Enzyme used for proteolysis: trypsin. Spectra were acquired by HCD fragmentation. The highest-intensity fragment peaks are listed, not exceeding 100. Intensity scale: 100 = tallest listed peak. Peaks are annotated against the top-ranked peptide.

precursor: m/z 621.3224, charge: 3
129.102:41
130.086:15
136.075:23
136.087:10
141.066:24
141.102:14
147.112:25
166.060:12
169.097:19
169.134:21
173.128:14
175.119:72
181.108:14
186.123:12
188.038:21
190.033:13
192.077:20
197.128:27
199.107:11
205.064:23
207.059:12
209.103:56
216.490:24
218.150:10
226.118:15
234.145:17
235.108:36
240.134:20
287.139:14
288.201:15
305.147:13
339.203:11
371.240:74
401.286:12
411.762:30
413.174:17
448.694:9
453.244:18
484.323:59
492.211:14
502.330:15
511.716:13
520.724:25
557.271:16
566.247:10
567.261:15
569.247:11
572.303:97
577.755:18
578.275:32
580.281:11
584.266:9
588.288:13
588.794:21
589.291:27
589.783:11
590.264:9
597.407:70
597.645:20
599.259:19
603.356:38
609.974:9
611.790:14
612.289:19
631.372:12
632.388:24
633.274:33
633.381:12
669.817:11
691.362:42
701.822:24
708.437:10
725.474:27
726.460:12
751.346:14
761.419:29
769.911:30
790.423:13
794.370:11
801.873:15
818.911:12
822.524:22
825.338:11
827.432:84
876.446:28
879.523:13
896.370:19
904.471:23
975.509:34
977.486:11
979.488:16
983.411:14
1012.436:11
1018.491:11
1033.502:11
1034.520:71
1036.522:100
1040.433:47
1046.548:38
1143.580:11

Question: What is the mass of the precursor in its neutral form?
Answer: Result 1860.945 Da; calc: (m/z − 1.00728) × 3.

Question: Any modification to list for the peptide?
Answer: None.

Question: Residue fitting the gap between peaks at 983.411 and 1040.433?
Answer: The interval measures 57.022 and matches glycine (G), residue mass 57.021.

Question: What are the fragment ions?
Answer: 175.119: y1 +R, 371.240: y3 +PV, 186.123: y3++, 484.323: y4 +L, 597.407: y5 +L, 725.474: y6 +Q, 822.524: y7 +P, 411.762: y7++, 769.911: y14++, 827.432: y15++ +D, 597.645: y16+++ +H, 209.103: b2 +AH, 825.338: b7, 413.174: b7++, 896.370: b8 +A, 448.694: b8++, 983.411: b9 +S, 492.211: b9++, 1040.433: b10 +G, 520.724: b10++, 569.247: b11++ +P, 633.274: b12++ +Q, 708.437: y6-NH3, 818.911: y15-NH3++, 511.716: b10-H2O++, 181.108: a2, 1012.436: a10, 339.203: int(PQL)

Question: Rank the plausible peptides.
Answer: AHDERSEASGPQLLPVR
ID confidence: very strong, 99%